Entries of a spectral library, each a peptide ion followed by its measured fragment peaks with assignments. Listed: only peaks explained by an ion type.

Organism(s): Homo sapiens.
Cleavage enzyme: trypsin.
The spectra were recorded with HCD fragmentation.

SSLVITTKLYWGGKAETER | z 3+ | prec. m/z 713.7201
m=136.075 h=5 [immonium Y]
m=175.119 h=9 [y1]
m=185.164 h=13 [internal LV-CO]
m=213.160 h=9 [internal LV]
m=270.144 h=67 [b3-H2O]
m=288.155 h=51 [b3]
m=359.229 h=9 [a4]
m=387.222 h=27 [b4]
m=605.287 h=14 [y5]
m=617.999 h=9 [y16^3]
m=655.326 h=10 [y11^2]
m=769.901 h=14 [y13^2]
m=770.401 h=14 [y13^2+i]
m=820.421 h=82 [y14^2]
m=847.427 h=59 [y8]
m=876.966 h=100 [y15^2]
m=926.504 h=29 [y16^2]
m=1033.500 h=43 [y9]
m=1196.569 h=33 [y10]
Estimated confidence: 99%

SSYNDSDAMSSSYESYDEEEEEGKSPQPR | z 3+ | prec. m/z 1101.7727
m=102.056 h=12 [immonium E]
m=136.076 h=100 [immonium Y]
m=147.077 h=8 [a2]
m=175.071 h=10 [b2]
m=175.119 h=6 [y1]
m=217.082 h=7 [internal ES]
m=223.108 h=9 [internal SY-CO]
m=230.077 h=10 [internal ND]
m=245.077 h=10 [internal DE]
m=251.103 h=7 [internal SY]
m=259.093 h=7 [internal EE]
m=272.172 h=22 [y2]
m=278.114 h=19 [internal YN]
m=320.124 h=27 [b3-H2O]
m=338.135 h=7 [b3]
m=393.141 h=18 [internal YND]
m=432.137 h=8 [internal NDSD]
m=435.150 h=6 [b4-NH3]
m=452.178 h=10 [b4]
m=480.173 h=8 [internal SYND]
m=497.283 h=47 [y4]
m=549.196 h=8 [b5-H2O]
m=550.176 h=8 [b5-NH3]
m=567.205 h=16 [b5]
m=584.316 h=61 [y5]
m=712.404 h=6 [y6]
m=765.340 h=9 [y13^2]
m=769.265 h=7 [b7]
m=769.432 h=30 [y7]
m=822.290 h=9 [b8-H2O]
m=823.275 h=9 [b8-NH3]
m=840.301 h=8 [b8]
m=846.868 h=7 [y14^2]
m=890.387 h=23 [y15^2]
m=898.476 h=18 [y8]
m=954.907 h=13 [y16^2]
m=1027.518 h=12 [y9]
m=1036.440 h=18 [y17^2]
m=1079.955 h=25 [y18^2]
m=1123.473 h=34 [y19^2]
m=1156.562 h=14 [y10]
m=1157.984 h=10 [y20-H2O^2]
m=1166.990 h=67 [y20^2]
m=1232.509 h=40 [y21^2]
m=1268.027 h=23 [y22^2]
m=1285.611 h=11 [y11]
m=1325.545 h=18 [y23^2]
m=1369.059 h=22 [y24^2]
m=1414.648 h=13 [y12]
m=1426.568 h=16 [y25^2]
m=1483.596 h=8 [y26^2]
m=1529.678 h=18 [y13]
m=1692.739 h=7 [y14]
m=1779.776 h=9 [y15]
m=1908.794 h=6 [y16]
Estimated confidence: 99%

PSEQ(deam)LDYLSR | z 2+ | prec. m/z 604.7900
m=136.075 h=5 [immonium Y]
m=157.097 h=33 [a2]
m=167.081 h=12 [b2-H2O]
m=173.128 h=6 [internal LS-CO]
m=175.118 h=14 [y1]
m=185.092 h=37 [b2]
m=201.122 h=17 [internal LS]
m=217.081 h=7 [internal SE]
m=262.150 h=15 [y2]
m=296.123 h=17 [b3-H2O]
m=314.133 h=16 [b3]
m=375.233 h=16 [y3]
m=443.177 h=15 [b4]
m=538.298 h=45 [y4]
m=653.325 h=40 [y5]
m=766.407 h=45 [y6]
m=877.440 h=13 [y7-H2O]
m=895.449 h=33 [y7]
m=1006.484 h=6 [y8-H2O]
m=1024.497 h=49 [y8]
m=1093.512 h=5 [y9-H2O]
m=1111.527 h=100 [y9]
Estimated confidence: 99%

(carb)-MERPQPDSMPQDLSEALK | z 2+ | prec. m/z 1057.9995
m=129.103 h=13 [y1-H2O]
m=130.087 h=11 [y1-NH3]
m=147.114 h=26 [y1]
m=217.083 h=6 [internal SE]
m=226.119 h=10 [internal PQ]
m=242.187 h=3 [y2-H2O]
m=260.198 h=23 [y2]
m=288.121 h=13 [internal SEA]
m=331.236 h=27 [y3]
m=341.148 h=44 [internal QPD]
m=454.232 h=8 [internal PQDL]
m=460.279 h=11 [y4]
m=547.313 h=21 [y5]
m=660.397 h=24 [y6]
m=670.305 h=5 [internal PQDLSE]
m=685.301 h=34 [b5]
m=728.298 h=6 [b12^2]
m=775.433 h=8 [y7]
m=784.848 h=5 [b13^2]
m=828.356 h=4 [b14^2]
m=884.375 h=2 [b15-NH3^2]
m=897.385 h=49 [b7]
m=984.415 h=15 [b8]
m=1000.540 h=25 [y9]
m=1048.992 h=9 [parent-H2O^2]
m=1049.488 h=21 [parent-NH3^2]
m=1097.455 h=7 [b9-H2O]
m=1115.458 h=100 [b9]
m=1218.610 h=22 [y11]
m=1340.566 h=10 [b11]
m=1430.707 h=12 [y13]
m=1455.606 h=38 [b12]
m=1568.682 h=11 [b13]
m=1655.710 h=8 [b14]
m=1756.766 h=3 [a15]
m=1784.755 h=15 [b15]
m=1855.786 h=9 [b16]
m=1856.786 h=17 [b16+i]
m=1968.881 h=5 [b17]
Estimated confidence: 99%